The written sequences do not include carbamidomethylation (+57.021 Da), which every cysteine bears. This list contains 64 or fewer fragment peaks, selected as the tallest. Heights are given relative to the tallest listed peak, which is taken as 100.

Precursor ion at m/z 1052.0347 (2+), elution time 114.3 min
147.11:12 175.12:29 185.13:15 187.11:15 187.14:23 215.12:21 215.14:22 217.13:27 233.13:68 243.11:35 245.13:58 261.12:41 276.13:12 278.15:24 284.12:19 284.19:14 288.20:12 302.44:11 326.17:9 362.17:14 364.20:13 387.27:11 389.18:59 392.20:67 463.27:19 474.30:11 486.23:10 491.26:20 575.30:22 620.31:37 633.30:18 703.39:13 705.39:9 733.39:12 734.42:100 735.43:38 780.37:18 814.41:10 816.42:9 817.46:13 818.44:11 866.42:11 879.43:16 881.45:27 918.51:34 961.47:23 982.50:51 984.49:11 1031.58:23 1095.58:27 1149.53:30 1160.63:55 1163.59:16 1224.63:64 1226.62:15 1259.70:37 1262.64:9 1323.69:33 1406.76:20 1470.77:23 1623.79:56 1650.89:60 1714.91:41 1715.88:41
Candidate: (+42.01)-AFQPFFVELTM(+15.99)PYSVIR
How sure: probable, 90%
Runners-up: none
Chemical formula: C101H147N21O26S | Calculated monoisotopic mass: 2102.0547 Da | Precursor error: +0.1 ppm | Explained intensity: 71% | Precursor neutral mass: 2102.055 Da
Assigned peaks: 175.12 -> y1; 187.11 -> int SV; 187.14 -> int LT-CO; 215.14 -> int LT; 217.13 -> int PF-CO; 233.13 -> a2; 243.11 -> b2-H2O; 245.13 -> int PF; 261.12 -> b2; 276.13 -> int FQ; 288.20 -> y2; 387.27 -> y3; 389.18 -> b3; 392.20 -> int PFF; 474.30 -> y4; 486.23 -> b4; 491.26 -> int PFFV; 620.31 -> int PFFVE; 633.30 -> b5; 733.39 -> int PFFVEL; 734.42 -> y6; 780.37 -> b6; 817.46 -> y7-CH4SO; 879.43 -> b7; 881.45 -> y7; 918.51 -> y8-CH4SO; 982.50 -> y8; 1031.58 -> y9-CH4SO; 1095.58 -> y9; 1160.63 -> y10-CH4SO; 1224.63 -> y10; 1259.70 -> y11-CH4SO; 1323.69 -> y11; 1406.76 -> y12-CH4SO; 1470.77 -> y12; 1650.89 -> y14-CH4SO; 1714.91 -> y14

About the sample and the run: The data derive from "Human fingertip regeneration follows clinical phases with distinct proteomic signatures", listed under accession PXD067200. Sample from Homo sapiens. Recorded for this sample: material: wound fluid; clinical group: fingertip amputation wound; treatment: silicone finger cap. The proteins underwent trypsin digestion. Acquired on Q Exactive HF.